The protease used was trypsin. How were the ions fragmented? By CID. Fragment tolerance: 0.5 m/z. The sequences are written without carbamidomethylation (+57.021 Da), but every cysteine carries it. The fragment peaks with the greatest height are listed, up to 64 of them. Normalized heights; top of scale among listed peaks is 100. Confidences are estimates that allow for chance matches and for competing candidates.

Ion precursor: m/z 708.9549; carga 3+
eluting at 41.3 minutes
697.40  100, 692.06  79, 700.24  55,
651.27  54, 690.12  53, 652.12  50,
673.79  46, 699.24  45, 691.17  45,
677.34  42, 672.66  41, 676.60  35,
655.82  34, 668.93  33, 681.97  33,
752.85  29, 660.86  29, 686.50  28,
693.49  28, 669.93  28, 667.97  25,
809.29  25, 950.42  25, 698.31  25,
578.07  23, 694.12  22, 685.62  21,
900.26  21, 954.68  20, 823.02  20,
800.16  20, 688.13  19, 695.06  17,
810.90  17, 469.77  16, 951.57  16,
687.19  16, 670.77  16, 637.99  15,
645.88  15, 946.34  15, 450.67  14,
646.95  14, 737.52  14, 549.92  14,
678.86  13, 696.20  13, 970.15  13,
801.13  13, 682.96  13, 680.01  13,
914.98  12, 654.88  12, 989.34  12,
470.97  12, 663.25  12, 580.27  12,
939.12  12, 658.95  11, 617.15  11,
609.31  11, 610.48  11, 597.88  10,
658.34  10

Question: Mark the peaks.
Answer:
651.27	y5

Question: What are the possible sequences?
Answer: SEYNSLEFSEQCTNCEK - 0.99

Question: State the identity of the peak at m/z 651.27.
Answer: It is y5 at m/z 651.27: the last 5 residues (TNCEK), charge 1+.

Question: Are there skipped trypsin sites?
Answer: Missed sites: 0.

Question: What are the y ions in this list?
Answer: y5.